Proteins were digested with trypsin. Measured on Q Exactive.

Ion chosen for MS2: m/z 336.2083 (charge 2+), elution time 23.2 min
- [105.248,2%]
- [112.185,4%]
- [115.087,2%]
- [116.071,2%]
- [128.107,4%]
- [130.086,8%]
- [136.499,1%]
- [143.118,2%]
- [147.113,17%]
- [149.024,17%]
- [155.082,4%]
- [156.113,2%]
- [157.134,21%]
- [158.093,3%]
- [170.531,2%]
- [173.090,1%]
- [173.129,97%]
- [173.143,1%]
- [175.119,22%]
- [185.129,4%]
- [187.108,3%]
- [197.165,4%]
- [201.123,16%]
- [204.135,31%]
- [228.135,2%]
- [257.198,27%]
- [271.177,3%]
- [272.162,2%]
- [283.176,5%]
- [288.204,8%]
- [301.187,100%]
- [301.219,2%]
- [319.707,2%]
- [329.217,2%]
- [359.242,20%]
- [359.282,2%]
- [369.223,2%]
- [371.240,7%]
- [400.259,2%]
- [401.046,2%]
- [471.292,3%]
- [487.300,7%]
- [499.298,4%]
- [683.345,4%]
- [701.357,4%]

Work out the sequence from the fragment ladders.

Taking the precursor at m/z 336.2083 with its charge of 2+, we get a neutral mass of 670.402 Da.

With water plus a proton (19.018) as the starting point, the y ladder from the C-terminus reads:
y1 147.113: +128.095 = K
y2 204.135: +57.022 = G
y3 301.187: +97.052 = P
y4 400.259: +99.072 = V
y5 471.292: +71.033 = A
Interval from the last y ion to the full peptide (MH+): 200.12 = a mass that would fit L/I + S, or T + V

The b ions, taken from the N-terminus, build up from a proton (1.007):
b2 201.123: +200.116 = a mass that would fit L/I + S, or T + V
b3 272.162: +71.039 = A

Partial sequence: {200.116}AVPGK.

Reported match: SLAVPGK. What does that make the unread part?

- SL: calculated 200.116, observed 200.116
The whole peptide comes to 670.401 Da, against 670.402 measured.

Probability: 99%
Peak annotations: y1-NH3 130.086; y1 147.113; internal-PG 155.082; internal-LA-CO 157.134; a2 173.129; internal-LA 185.129; y2-NH3 187.108; b2 201.123; y2 204.135; b3 272.162; y3-H2O 283.176; y3 301.187; y4 400.259; y5 471.292